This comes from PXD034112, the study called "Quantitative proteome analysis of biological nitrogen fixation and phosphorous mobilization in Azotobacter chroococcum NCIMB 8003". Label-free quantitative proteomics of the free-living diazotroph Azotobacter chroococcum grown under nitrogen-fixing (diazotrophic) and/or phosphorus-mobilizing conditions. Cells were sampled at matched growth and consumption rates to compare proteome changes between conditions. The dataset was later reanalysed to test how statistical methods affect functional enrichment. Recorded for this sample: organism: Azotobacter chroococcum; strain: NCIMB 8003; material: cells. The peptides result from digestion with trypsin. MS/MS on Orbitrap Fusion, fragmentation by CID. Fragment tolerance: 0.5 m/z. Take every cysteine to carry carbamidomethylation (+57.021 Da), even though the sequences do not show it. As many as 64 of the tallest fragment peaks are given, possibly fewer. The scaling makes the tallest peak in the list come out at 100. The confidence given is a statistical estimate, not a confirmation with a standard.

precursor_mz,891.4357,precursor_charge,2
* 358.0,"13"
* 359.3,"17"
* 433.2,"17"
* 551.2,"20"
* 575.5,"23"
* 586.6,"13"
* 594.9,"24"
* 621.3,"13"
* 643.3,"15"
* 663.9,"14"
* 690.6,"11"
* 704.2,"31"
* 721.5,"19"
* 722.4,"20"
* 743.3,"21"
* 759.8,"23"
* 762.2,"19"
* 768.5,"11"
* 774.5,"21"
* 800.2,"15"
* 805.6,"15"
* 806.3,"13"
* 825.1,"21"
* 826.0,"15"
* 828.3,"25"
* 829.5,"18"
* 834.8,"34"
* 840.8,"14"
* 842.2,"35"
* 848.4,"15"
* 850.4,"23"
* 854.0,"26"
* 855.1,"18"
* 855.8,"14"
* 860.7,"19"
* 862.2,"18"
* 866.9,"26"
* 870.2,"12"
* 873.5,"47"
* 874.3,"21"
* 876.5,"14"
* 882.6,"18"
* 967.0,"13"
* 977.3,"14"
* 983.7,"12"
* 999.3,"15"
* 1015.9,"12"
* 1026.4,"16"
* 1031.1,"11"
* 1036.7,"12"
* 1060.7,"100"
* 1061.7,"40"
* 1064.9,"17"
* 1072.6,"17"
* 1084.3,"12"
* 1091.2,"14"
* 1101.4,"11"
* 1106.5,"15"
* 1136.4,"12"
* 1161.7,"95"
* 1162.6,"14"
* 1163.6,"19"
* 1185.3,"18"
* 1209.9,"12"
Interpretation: DTSM[+15.9949]GLTPLEGLAM[+15.9949]GTR (high)
Formula: C72H124N20O28S2 | Calculated monoisotopic mass: 1780.8335 Da | Precursor error: +13.1 ppm | Bond coverage: 5 of 16 | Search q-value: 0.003 | Observed mass: 1780.857 Da | Order taken from the database: D1-L6, P8-L9, G11-L12, A13-R17
Assigned peaks: b4-H2O = 433.2, y5 = 551.2, b6 = 621.3, y7 = 721.5, b7 = 722.4, y8 = 850.4, precursor-H2O 2+ = 882.6, y10 = 1060.7, y10 M+1 = 1061.7, y11 = 1161.7, y11 M+1 = 1162.6